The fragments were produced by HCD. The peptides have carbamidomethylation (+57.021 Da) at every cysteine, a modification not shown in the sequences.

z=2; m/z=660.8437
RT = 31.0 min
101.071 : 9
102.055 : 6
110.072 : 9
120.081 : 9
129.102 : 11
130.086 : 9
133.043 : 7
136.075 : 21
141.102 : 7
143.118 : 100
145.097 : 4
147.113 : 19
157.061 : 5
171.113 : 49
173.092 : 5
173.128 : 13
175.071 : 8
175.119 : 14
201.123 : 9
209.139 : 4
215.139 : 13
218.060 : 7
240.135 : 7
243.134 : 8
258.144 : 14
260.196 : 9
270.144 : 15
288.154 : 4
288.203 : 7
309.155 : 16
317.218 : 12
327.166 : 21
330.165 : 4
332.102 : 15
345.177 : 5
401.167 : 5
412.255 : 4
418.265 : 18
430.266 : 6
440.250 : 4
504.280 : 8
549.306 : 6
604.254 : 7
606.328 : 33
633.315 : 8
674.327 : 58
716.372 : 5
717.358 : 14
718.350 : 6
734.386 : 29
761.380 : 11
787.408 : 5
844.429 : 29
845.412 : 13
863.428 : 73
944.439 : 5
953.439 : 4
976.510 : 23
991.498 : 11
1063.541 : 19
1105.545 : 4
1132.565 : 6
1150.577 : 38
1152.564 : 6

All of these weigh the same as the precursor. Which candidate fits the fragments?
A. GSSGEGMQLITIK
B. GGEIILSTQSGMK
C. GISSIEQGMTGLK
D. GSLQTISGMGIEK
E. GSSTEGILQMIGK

C, namely GISSIEQGMTGLK.

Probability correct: 99%
Ion assignments: 143.118 is a2, 863.428 is y8, 171.113 is b2, 1150.577 is y11, 606.328 is y6, 734.386 is y7, 976.510 is y9, 327.166 is b4-H2O, 1063.541 is y10, 147.113 is y1, 418.265 is y4, 270.144 is int(ISS-H2O), 717.358 is y7-NH3, 258.144 is b3, 845.412 is y8-H2O, 215.139 is int(IE-CO), 173.128 is int(IS-CO), 317.218 is y3, 129.102 is y1-H2O, 260.196 is y2, 101.071 is Imm-Q, 201.123 is int(IS), 130.086 is y1-NH3, 243.134 is int(IE), 175.071 is int(SS), 240.135 is b3-H2O, 549.306 is y5, 102.055 is Imm-E, 1132.565 is y11-H2O, 716.372 is y7-H2O, 345.177 is b4, 157.061 is int(SS-H2O), 440.250 is b5-H2O, 330.165 is int(SIE), 288.154 is int(ISS)
Probable co-eluting peptide: CGNFGIPCELR [z=2] - 175.119 is y1, 218.060 is b2, 288.203 is y2, 332.102 is b3, 674.327 is y5, 787.408 is y6, 844.429 is y7, 991.498 is y8, 1105.545 is y9